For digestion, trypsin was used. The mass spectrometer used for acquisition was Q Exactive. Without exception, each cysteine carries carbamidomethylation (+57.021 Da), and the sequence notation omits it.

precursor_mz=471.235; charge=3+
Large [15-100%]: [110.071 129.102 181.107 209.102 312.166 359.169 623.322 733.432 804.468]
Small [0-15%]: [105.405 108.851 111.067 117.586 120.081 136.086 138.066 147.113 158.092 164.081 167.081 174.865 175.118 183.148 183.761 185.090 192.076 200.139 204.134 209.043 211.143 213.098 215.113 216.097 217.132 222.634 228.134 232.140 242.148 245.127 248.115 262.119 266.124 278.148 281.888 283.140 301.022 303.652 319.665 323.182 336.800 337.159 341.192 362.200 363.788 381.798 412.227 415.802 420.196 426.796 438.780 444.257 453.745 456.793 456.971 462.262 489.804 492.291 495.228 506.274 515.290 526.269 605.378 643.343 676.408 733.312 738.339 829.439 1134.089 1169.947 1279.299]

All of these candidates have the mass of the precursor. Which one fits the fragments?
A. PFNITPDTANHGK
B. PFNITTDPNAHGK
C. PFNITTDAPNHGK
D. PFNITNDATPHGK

Selected: B, PFNITTDPNAHGK.

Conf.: very strong, 99%
Peak labels:
Imm-H	110.071
Imm-F	120.081
y1-H2O	129.102
y1	147.113
y2	204.134
a2	217.132
b2	245.127
internal AHG	266.124
internal PNA	283.140
y6-NH3++	303.652
y6++	312.166
y3-H2O	323.182
y3	341.192
b3	359.169
y4	412.227
y8++	420.196
y5	526.269
y6	623.322
y7	738.339